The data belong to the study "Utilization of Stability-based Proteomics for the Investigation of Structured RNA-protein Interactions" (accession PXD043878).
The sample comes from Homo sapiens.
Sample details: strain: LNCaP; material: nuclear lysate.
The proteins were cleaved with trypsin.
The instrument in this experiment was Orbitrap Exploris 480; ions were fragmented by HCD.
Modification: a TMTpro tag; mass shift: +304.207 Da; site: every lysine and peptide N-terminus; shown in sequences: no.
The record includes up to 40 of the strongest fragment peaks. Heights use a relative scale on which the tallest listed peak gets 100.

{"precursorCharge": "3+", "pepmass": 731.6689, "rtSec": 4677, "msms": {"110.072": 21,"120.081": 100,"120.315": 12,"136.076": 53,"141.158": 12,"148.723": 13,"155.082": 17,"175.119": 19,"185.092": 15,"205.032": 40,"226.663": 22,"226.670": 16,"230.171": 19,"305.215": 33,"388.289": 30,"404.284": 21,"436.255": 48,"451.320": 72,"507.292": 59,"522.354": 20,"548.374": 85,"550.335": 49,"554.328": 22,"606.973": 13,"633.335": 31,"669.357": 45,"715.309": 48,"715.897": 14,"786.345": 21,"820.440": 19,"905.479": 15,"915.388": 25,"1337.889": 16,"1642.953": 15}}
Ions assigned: 451.320: y1 +K, 554.328: y2 +C, 669.357: y3 +D, 436.255: b1 +M, 507.292: b2 +A, 715.309: b4 +C[+47.9847]G, 786.345: b5 +A, 915.388: b6 +E, 120.081: Imm-F, 305.215: intact tag
Top hit: MAC[+47.9847]GAEFSMIMDCK (confidence 90%)
Monoisotopic mass: 2191.9941 Da | Intensity explained: 45% | Bond coverage: 8 of 13 | Protein's organism: Homo sapiens | Measured neutral mass: 2191.985 Da